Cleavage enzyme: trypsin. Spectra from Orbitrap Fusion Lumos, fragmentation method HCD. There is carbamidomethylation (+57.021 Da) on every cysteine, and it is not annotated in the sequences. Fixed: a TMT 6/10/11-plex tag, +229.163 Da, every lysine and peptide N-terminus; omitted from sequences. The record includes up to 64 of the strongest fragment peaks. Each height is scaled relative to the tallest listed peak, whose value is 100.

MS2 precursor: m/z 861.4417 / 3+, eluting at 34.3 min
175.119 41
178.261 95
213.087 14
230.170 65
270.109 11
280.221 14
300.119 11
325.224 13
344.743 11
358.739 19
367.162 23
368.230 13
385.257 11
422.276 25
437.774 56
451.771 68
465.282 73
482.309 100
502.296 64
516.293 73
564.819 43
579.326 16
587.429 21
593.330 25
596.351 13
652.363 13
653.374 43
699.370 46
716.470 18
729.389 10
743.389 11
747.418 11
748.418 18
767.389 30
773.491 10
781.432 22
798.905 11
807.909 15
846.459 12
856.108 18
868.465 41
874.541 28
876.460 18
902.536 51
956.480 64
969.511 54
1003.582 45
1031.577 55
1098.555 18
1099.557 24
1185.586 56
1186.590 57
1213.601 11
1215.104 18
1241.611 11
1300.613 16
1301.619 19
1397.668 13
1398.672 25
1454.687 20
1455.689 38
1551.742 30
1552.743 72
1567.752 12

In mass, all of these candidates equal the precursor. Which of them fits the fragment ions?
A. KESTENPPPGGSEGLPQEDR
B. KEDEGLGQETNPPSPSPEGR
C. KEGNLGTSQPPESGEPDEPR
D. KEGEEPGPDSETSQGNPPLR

The peptide is KEGEEPGPDSETSQGNPPLR (D). b and y ions with a match: 5 for A, 4 for B, 5 for C and 25 for D.

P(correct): 0.99
Marked peaks:
y1	175.119
internal PD	213.087
cleaved tag	230.170
internal GPD	270.109
internal PDS	300.119
b2++	358.739
internal PGPD	367.162
y3-NH3	368.230
y3	385.257
b4++	451.771
y4-NH3	465.282
y4	482.309
b5++	516.293
b6++	564.819
y5-NH3	579.326
b1	587.429
b7++	593.330
y5	596.351
y6	653.374
b9++	699.370
b2	716.470
b3	773.491
y7	781.432
y8	868.465
a4	874.541
b4	902.536
y9	969.511
a5	1003.582
b5	1031.577
y10	1098.555
y11	1185.586
y11 13C	1186.590
y12	1300.613
y12 13C	1301.619
y13	1397.668
y14	1454.687
y15	1551.742